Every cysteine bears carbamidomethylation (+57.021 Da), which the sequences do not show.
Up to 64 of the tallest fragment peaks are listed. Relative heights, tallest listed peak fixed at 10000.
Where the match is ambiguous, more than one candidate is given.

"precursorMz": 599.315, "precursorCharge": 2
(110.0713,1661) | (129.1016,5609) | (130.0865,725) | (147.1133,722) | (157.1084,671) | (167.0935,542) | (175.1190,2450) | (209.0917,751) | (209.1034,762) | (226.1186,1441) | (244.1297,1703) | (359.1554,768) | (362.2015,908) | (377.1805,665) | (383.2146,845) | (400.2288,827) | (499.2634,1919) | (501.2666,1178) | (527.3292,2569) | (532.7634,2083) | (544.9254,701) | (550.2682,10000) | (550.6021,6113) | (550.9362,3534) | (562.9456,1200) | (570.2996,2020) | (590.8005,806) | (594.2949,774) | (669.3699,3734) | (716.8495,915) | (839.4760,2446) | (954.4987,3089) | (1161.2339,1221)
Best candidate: DKDGIVAHNTK (99%)
Chemical formula: C50H84N16O18 | Share of listed intensity explained: 43% | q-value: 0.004 | Observed mass: 1196.615 Da | Stretches of unproven order: D1-K2, G4-I5, N9-T10
Assigned peaks: Imm-H 110.0713, y1-H2O 129.1016, y1-NH3 130.0865, y1 147.1133, b2-H2O 226.1186, b2 244.1297, b3 359.1554, y3 362.2015, y7-NH3 2+ 383.2146, y4 499.2634, y5 570.2996, precursor-NH3 2+ 590.8005, y6 669.3699, y8 839.4760, y9 954.4987

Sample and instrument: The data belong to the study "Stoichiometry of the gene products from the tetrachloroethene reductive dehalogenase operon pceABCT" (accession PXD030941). enzyme=trypsin. Instrument of acquisition: Orbitrap Exploris 480.